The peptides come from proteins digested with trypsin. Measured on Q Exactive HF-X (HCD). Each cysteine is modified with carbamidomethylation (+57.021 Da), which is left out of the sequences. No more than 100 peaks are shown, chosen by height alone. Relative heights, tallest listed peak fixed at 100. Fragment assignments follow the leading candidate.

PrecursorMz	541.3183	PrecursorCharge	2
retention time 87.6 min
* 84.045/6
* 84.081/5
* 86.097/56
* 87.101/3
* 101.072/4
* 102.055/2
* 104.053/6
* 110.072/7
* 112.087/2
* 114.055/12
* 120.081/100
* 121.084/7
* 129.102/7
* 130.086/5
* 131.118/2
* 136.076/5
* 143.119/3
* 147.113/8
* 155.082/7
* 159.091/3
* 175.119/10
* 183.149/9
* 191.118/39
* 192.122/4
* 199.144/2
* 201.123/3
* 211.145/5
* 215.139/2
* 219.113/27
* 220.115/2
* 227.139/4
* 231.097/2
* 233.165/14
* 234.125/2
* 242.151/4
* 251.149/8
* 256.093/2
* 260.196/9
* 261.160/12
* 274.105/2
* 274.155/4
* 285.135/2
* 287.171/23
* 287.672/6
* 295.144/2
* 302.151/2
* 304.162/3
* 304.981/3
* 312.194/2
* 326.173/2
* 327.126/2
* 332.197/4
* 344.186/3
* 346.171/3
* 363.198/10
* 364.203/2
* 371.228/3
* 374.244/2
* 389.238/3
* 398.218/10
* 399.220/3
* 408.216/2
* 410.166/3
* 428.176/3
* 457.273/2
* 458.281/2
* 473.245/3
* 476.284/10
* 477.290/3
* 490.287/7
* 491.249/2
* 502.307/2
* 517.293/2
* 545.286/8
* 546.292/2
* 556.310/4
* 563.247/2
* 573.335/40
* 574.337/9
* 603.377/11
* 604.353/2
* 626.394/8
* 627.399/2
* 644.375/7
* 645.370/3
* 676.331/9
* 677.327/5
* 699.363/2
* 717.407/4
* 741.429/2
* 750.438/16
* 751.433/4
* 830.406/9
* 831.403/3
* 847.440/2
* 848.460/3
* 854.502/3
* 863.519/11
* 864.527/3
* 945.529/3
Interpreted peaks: 147.113 = y(1) | 260.196 = y(2) | 389.238 = y(3) | 490.287 = y(4) | 603.377 = y(5) | 750.438 = y(6) | 863.519 = y(7) | 219.113 = b(2) | 332.197 = b(3) | 129.102 = y(1)-H2O | 130.086 = y(1)-NH3 | 371.228 = y(3)-H2O | 191.118 = a(2) | 215.139 = internal-LT | 231.097 = internal-TE | 233.165 = internal-FL-CO | 261.160 = internal-FL | 374.244 = internal-LFL | 491.249 = internal-FLTE | 84.045 = E-H2O immonium | 84.081 = K-NH3 immonium | 86.097 = L/I immonium | 102.055 = E immonium | 120.081 = F immonium | 87.101 = L/I immonium M+1 | 121.084 = F immonium M+1 | 192.122 = a(2) M+1 | 220.115 = b(2) M+1 | 864.527 = y(7) M+1
Putative peptide: AFLFLTEIK
Confidence: 0.99
Modifications: none; Calculated mass: 1080.6219 Da; Precursor mass error: +0.1 ppm; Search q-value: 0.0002; Precursor neutral mass: 1080.622 Da; Order taken from the database: A1-F2